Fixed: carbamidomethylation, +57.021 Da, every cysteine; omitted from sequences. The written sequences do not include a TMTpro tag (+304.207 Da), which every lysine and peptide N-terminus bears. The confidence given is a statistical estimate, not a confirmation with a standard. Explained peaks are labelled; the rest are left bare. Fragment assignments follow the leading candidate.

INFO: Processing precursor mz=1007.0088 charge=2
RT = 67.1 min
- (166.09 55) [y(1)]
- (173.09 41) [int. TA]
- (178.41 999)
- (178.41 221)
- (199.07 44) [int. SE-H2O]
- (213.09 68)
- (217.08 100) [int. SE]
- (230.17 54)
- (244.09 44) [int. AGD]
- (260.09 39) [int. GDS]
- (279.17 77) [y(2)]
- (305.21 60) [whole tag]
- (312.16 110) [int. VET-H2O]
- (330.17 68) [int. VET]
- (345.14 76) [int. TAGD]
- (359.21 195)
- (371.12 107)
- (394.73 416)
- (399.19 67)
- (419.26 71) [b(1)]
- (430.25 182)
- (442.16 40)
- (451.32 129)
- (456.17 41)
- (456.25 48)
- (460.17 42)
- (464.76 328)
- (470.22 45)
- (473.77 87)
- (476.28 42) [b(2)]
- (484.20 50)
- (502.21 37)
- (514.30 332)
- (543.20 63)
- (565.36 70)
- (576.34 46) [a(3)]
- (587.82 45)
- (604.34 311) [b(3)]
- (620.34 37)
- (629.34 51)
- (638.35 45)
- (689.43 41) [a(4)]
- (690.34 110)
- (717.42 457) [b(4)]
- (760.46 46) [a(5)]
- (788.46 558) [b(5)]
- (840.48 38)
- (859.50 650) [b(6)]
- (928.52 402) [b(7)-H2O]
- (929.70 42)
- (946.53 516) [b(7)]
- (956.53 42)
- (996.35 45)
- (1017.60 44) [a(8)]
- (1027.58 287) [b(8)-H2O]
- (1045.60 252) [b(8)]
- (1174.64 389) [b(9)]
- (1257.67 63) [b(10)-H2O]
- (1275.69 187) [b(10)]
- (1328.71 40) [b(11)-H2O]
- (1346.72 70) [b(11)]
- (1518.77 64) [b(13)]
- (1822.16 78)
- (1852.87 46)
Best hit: NGQLAASVETAGDSELF
Certainty: almost certain
Mods: only the fixed ones
Formula: C80[13C]7H138N20[15N]2O32
Monoisotopic mass: 2012.0023 Da
Precursor error: +0.4 ppm
Explained intensity: 56%
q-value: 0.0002
Organism: Homo sapiens
Neutral mass: 2012.003 Da
Residues the ladder does not order: G12-D13, S14-E15

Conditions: Sample: Homo sapiens. Sample details: strain: HCT116; material: cell lysate; extract: soluble fraction after 48-58 °C heat gradient; multiplexed treatments: water control, O-acetyl-ADP-ribose, ADP-ribose, nicotinamide, NAD, AMP (1 mM each). For digestion, trypsin was used. Tandem mass spectra were obtained on Orbitrap Fusion Lumos by means of HCD fragmentation.